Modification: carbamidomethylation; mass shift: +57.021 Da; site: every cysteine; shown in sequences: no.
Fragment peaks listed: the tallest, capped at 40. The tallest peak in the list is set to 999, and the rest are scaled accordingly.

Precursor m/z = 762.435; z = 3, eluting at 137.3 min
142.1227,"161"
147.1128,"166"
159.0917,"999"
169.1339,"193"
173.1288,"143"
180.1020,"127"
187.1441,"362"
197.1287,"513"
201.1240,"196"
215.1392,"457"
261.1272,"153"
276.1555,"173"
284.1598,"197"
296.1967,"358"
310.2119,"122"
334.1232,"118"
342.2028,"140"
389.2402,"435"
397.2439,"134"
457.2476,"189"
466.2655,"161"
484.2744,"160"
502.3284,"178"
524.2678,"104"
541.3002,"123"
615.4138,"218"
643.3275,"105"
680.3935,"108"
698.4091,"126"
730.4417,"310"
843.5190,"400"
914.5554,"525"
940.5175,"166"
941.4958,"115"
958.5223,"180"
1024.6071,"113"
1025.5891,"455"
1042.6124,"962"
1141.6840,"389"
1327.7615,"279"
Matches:
  LTVTSPVLM[Oxidation]WVQALDLILEK (prob. 0.99)
PTMs: oxidation on M9
Elemental formula: C106H177N23O30S
Bond coverage: 13 of 19
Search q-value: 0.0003
From protein: Xylulose kinase (Xylb, Q3MIF4)
Protein positions: 59-78
Observed mass: 2284.283 Da
Order not shown by the fragments: L1-T2, V3-V7, L8-M9
Fragment assignments: Imm-W 159.0917, y9+ 1042.6124, y8+ 914.5554, b2-H2O+ 197.1287, b2+ 215.1392, y9-NH3+ 1025.5891, y3+ 389.2402, y7+ 843.5190, y10+ 1141.6840, a2+ 187.1441, b3-H2O+ 296.1967, y6+ 730.4417, y11+ 1327.7615, y5+ 615.4138, int SPV 284.1598, int TV 201.1240, int PVLM[Oxidation] 457.2476, b9+ 958.5223, y4+ 502.3284, y2+ 276.1555, y1+ 147.1128, b9-H2O+ 940.5175, b5-H2O+ 484.2744, int LM[Oxidation] 261.1272, int TV-CO 173.1288, int LDL 342.2028, b4-H2O+ 397.2439, b7+ 698.4091, int PVL 310.2119, int M[Oxidation]W 334.1232, y9-H2O+ 1024.6071, b7-H2O+ 680.3935, int PVLM[Oxidation]W 643.3275

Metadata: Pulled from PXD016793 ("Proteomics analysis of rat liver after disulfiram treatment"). The sample under study is from Rattus norvegicus. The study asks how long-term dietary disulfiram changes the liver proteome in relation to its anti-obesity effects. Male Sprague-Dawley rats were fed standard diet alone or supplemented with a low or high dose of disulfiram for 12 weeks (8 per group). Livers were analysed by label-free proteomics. Recorded for this sample: strain: Sprague-Dawley; material: liver; treatment: none (standard diet alone); dose: 0 mg/kg body weight; medium: standard diet; time: 12 weeks. The proteins were cleaved with trypsin. MS2 spectra: HCD, acquired on Q Exactive.